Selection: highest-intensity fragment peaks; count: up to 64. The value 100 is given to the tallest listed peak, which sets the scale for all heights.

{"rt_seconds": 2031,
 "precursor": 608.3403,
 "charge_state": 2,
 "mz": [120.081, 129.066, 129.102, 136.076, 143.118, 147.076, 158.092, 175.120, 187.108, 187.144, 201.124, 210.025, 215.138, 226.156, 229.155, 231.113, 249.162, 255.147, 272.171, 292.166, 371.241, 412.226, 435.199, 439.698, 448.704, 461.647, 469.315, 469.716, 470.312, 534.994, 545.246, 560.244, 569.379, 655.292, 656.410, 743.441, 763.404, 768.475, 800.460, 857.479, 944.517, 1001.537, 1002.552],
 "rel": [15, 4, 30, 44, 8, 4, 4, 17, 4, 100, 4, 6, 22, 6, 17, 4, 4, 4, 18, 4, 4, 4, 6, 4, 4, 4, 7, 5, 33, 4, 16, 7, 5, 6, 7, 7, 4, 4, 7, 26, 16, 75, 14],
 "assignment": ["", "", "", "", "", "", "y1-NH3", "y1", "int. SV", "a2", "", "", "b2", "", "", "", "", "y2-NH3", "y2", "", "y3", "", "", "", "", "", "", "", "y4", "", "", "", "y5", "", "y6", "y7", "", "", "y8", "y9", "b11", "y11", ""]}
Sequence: TLGSGGSSVVVPR (99%)
PTMs: none; Error: +3.4 ppm; Share of listed intensity explained: 60%; Observed mass: 1214.666 Da; Order not fixed by the main ion series: T1-L2, G3-S4

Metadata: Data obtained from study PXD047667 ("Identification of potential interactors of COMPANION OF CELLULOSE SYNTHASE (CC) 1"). Taxonomy: Arabidopsis thaliana. Protein digestion was performed with trypsin. Data were collected with HCD fragmentation on Q Exactive HF.